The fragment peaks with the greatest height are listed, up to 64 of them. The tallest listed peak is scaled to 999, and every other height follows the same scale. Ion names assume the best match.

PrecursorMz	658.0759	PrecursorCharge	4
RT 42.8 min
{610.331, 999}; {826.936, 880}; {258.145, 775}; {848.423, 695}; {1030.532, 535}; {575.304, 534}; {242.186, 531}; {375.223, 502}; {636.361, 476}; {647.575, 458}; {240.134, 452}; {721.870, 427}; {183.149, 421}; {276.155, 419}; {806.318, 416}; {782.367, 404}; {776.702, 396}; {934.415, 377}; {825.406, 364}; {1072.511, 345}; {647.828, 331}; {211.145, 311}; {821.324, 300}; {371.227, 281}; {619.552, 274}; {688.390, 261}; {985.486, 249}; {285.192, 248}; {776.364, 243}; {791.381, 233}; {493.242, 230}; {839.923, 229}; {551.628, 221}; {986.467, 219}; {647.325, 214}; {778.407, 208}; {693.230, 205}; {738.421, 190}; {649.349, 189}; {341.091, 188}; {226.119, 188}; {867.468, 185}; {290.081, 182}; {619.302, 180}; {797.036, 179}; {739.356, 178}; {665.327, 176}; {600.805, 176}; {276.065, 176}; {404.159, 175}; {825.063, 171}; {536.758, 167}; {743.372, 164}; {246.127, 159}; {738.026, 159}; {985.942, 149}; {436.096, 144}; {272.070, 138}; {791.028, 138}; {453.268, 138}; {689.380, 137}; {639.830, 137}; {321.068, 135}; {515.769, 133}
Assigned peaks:
276.155	y2 +EK
375.223	y3 +V
575.304	y5 +AE
688.390	y6 +I
848.423	y7 +C(cam)
985.486	y8 +H
493.242	y8(2+)
1072.511	y9 +S
536.758	y9(2+)
600.805	y10(2+) +K
665.327	y11(2+) +E
721.870	y12(2+) +L
778.407	y13(2+) +L
826.936	y14(2+) +P
551.628	y14(3+)
242.186	b2 +LK
371.227	b3 +E
806.318	b6 +C(cam)C(cam)D
258.145	y2-H2O
436.096	C(cam)C(cam)D internal
453.268	PLLE internal
Possible peptides:
1. LKEC(cam)C(cam)DK(carb)PLLEKSHC(cam)IAEVEK [85%]
Mods: carbamidomethylation on C4, carbamidomethylation on C5, carbamylation on K7 and carbamidomethylation on C15; Elemental formula: C110H185N31O37S3; Intensity explained: 41%; Bonds covered: 15 of 20; Protein match: Albumin (ALB, P02769); Species: Bos taurus; Measured neutral mass: 2628.274 Da; Order not shown by the fragments: L1-K2, C4-D6, A17-E18, E20-K21

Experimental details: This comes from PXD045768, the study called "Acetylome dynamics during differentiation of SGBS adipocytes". Material from Homo sapiens was analysed. Sample details: strain: SGBS; material: differentiating adipocytes (cells); treatment: adipogenic differentiation; extract: acetyl-lysine immunoaffinity enriched peptides. Cleaved with trypsin. The mass spectrometer used for acquisition was Q Exactive HF.